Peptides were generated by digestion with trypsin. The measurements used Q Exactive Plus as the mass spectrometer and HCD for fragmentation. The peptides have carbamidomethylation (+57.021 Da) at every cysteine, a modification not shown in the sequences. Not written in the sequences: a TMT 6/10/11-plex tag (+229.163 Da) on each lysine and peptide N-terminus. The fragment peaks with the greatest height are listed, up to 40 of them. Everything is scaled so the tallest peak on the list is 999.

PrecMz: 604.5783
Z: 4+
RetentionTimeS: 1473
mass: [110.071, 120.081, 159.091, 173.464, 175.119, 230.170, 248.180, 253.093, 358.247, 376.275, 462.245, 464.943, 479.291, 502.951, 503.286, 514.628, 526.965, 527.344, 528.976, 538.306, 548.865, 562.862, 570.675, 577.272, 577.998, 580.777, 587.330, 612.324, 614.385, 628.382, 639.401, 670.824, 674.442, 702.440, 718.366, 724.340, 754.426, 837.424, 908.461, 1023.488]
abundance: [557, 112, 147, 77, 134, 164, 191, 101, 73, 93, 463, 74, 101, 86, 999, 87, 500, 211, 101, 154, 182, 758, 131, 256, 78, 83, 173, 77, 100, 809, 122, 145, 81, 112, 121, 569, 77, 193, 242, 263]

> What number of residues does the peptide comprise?
17 residues long.

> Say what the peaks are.
b10+++ 503.286, b8++ 628.382, b7++ 562.862, y5 724.340, immonium H 110.071, b11+++ 526.965, y3 462.245, y8 1023.488, y4 577.272, y7 908.461, b6++ 527.344, y6 837.424, tag ion 230.170, immonium W 159.091, y1 175.119, immonium F 120.081, HD internal 253.093, y9++ 580.777, b10++ 754.426, b9+++ 464.943, b2++ 358.247

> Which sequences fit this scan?
QKPLAGAMHDAIFN(deam)TWR (99%)

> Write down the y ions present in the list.
y1, y3, y4, y5, y6, y7, y8 and y9.

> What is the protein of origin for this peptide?
Cytochrome b-c1 complex subunit 8 (CTHT_0063430, G0SEE2, Chaetomium thermophilum), residues 47 to 63.